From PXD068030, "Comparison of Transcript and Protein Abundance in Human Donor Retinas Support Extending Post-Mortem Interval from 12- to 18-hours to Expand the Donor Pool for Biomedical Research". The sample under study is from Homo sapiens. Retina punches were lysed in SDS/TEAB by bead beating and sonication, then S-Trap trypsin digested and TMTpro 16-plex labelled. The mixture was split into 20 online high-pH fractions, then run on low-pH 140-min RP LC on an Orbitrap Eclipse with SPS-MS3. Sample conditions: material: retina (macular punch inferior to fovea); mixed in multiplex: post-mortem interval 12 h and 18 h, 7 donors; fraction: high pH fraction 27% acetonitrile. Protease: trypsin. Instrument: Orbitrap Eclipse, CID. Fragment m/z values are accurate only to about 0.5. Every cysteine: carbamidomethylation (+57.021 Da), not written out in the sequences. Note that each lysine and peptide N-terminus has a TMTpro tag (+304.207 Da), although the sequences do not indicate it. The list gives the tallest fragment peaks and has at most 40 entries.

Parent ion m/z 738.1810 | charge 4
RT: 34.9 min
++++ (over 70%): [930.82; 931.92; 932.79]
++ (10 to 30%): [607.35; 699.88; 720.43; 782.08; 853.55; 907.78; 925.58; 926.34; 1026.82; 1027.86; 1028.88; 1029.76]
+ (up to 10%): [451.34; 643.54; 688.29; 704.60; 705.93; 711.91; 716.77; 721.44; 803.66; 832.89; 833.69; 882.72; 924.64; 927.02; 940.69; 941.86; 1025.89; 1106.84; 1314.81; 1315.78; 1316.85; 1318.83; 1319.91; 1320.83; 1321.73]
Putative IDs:
#1 SSQPLASKQEKDGTEK, firm, 99%
Monoisotopic mass: 2948.6925 Da
Error: +0.8 ppm
Source protein: High mobility group protein HMG-I/HMG-Y (HMGA1, P17096)
Residues: 8-23
Taxon: Homo sapiens
Order not shown by the fragments: S1-Q3, P4-L5, S7-E10, G13-E15
Identified fragments: 451.34 = y1; 607.35 = b3; 643.54 = y6++; 688.29 = y10+++; 699.88 = b11+++; 711.91 = y11+++; 720.43 = y4-H2O; 782.08 = y13+++; 832.89 = b10++; 853.55 = y5; 1106.84 = b12++